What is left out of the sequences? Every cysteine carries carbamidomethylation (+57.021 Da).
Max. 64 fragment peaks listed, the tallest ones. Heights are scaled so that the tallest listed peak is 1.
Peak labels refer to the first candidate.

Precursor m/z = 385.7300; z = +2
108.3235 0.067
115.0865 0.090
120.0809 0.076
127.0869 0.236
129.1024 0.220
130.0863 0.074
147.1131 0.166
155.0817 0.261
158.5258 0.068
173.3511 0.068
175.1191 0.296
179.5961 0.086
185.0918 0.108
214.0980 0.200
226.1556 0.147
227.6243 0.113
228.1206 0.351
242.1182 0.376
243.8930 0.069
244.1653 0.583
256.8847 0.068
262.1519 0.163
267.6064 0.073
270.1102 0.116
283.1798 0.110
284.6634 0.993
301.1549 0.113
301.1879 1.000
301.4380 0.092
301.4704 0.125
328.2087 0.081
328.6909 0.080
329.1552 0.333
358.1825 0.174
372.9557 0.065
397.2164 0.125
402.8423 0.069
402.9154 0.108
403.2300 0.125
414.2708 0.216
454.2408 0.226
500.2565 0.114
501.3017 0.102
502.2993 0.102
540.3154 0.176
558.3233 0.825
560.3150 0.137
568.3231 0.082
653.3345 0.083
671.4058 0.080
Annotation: b5 at 454.2408 | y1-H2O at 129.1024 | y1 at 147.1131 | b2 at 226.1556 | b5++ at 227.6243 | b3 at 283.1798 | y1-NH3 at 130.0863
Candidate sequences:
- KPGGNLGK, probability 85%
Modified residues: none; Formula: C33H59N11O10; Precursor mass error: +1.0 ppm; Explained intensity: 11%

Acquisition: The sample comes from Sus scrofa domesticus. Enzyme used for proteolysis: trypsin. Mass spectrometer: Q Exactive HF. Fragmentation method: HCD.